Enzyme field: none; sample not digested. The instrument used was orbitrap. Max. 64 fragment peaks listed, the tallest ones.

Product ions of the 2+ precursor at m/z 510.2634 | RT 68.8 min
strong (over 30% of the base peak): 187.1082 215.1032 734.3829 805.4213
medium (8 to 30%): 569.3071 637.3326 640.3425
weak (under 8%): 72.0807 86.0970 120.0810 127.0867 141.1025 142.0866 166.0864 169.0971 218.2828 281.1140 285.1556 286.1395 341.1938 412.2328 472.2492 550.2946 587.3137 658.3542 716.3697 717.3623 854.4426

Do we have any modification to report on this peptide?
Modifications to report: none.

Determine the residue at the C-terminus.
Phenylalanine, F.

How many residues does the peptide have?
9 residues.

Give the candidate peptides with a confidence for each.
DVAPSRLDF
Chance of being right: 99%

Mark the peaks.
166.0864 = y1 +F | 281.1140 = y2 +D | 550.2946 = y4 +RL | 637.3326 = y5 +S | 734.3829 = y6 +P | 805.4213 = y7 +A | 215.1032 = b2 +DV | 286.1395 = b3 +A | 854.4426 = b8 | 716.3697 = y6-H2O | 717.3623 = y6-NH3 | 187.1082 = a2 | 141.1025 = internal AP-CO | 169.0971 = internal AP | 341.1938 = internal PSR | 412.2328 = internal APSR | 472.2492 = internal SRLD | 569.3071 = internal PSRLD | 72.0807 = imm. V | 86.0970 = imm. L/I | 120.0810 = imm. F

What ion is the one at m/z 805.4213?
m/z 805.4213 corresponds to y7, i.e. the last 7 residues (APSRLDF), charge 1+.

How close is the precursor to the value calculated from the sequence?
m/z (calc) = 510.2615; error = +3.8 ppm.